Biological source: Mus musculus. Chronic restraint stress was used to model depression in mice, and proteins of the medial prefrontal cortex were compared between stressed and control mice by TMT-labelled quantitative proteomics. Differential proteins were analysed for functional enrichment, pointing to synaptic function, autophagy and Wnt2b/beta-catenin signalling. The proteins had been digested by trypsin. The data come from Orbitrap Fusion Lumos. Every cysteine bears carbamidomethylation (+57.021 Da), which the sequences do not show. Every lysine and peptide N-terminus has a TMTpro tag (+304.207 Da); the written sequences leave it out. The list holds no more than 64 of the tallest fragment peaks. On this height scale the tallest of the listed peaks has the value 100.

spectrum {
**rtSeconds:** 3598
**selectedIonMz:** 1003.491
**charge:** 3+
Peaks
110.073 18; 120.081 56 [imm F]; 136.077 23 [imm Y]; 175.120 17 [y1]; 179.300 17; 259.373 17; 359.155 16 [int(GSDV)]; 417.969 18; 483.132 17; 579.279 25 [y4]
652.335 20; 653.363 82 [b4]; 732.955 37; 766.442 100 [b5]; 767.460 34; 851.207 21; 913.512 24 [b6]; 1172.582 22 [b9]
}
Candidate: GAGYLFGSDVVAQFNAANDIDMICR (0.90)
Modified residues: only the fixed ones
Calculated monoisotopic mass: 3007.4493 Da
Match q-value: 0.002
Protein: Serine/threonine-protein phosphatase 4 catalytic subunit (Ppp4c, P97470)
Order not shown by the fragments: G1-Y4, G7-D9, V10-D21, M22-C24